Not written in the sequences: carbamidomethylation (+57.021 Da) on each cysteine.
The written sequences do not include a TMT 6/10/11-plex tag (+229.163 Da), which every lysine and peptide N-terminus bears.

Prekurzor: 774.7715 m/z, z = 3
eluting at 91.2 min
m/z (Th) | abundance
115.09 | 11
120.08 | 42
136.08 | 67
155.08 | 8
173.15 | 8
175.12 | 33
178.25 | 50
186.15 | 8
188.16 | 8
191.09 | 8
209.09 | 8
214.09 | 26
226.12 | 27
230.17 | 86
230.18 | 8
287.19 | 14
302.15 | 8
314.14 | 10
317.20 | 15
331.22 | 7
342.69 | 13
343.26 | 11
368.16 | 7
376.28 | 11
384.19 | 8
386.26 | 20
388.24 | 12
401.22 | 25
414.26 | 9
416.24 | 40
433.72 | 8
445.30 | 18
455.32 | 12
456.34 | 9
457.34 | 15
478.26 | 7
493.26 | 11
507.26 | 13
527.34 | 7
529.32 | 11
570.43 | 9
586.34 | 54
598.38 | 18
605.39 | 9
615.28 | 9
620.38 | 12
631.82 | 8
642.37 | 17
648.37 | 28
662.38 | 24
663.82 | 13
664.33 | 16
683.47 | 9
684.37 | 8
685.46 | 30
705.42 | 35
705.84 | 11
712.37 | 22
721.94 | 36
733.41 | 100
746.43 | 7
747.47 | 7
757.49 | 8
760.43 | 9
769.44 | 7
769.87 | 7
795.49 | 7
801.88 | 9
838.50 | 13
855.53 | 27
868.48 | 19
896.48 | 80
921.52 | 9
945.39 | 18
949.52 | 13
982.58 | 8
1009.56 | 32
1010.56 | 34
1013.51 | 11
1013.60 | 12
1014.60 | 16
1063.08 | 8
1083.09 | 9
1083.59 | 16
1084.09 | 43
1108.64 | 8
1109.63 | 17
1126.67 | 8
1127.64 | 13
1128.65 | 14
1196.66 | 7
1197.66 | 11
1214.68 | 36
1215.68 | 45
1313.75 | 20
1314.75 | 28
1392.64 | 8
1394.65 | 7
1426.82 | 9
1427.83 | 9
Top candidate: GELGFYIVSNGTPKPER - 0.99
Mods: only the fixed ones; Cleavages seen: 13 of 16; Observed mass: 2321.293 Da
Assigned peaks:
m/z 120.08: imm. F
m/z 136.08: imm. Y
m/z 175.12: y1
m/z 230.17: cleaved tag
m/z 287.19: b1
m/z 368.16: int(GFY)
m/z 384.19: y3-17
m/z 388.24: a2
m/z 401.22: y3
m/z 416.24: b2
m/z 529.32: b3
m/z 586.34: b4
m/z 648.37: y10-18^2
m/z 705.42: a5
m/z 733.41: b5
m/z 838.50: y5-17
m/z 855.53: y5
m/z 868.48: a6
m/z 896.48: b6
m/z 1009.56: b7
m/z 1010.56: b7 M+1
m/z 1013.60: y7
m/z 1108.64: b8
m/z 1109.63: y8-18
m/z 1127.64: y8
m/z 1128.65: y8 M+1
m/z 1196.66: y9-18
m/z 1197.66: y9-17
m/z 1214.68: y9
m/z 1215.68: y9 M+1
m/z 1313.75: y10
m/z 1314.75: y10 M+1
m/z 1426.82: y11
m/z 1427.83: y11 M+1

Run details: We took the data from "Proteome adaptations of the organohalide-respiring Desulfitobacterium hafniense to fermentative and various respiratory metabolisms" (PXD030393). The sample derives from Desulfitobacterium hafniense DCB-2. Sample conditions: strain: DCB-2; material: cells; extract: OFF-Gel peptide fraction; fraction: 04. Enzymatic digestion was performed using trypsin. MS/MS on Orbitrap Fusion Lumos, fragmentation by HCD.